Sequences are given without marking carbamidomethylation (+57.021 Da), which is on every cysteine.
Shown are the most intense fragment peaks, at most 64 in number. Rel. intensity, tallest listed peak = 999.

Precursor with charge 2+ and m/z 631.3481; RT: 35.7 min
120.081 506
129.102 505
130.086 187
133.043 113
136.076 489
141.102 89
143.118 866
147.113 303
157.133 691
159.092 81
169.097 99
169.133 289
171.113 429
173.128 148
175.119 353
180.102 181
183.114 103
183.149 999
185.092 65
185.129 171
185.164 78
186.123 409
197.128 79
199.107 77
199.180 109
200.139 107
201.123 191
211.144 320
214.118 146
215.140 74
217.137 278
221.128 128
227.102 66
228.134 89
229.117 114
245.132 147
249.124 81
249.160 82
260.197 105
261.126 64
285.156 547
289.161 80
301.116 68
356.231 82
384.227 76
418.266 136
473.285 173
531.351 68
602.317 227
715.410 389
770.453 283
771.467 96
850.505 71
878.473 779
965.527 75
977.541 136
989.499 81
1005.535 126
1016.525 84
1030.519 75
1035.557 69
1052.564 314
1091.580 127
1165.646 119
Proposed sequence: GINVYLEALNR, 99%
Mods: none
Elemental formula: C56H92N16O17
Monoisotopic mass: 1260.6826 Da
Backbone bonds with an ion: 7 of 10
Peak labels:
136.076,Imm-Y
143.118,a2
171.113,b2
175.119,y1
285.156,b3
289.161,y2
356.231,a4
384.227,b4
473.285,y4
715.410,y6
878.473,y7
977.541,y8
1091.580,y9

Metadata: Proteins were digested with trypsin. Instrument: Q Exactive HF, HCD.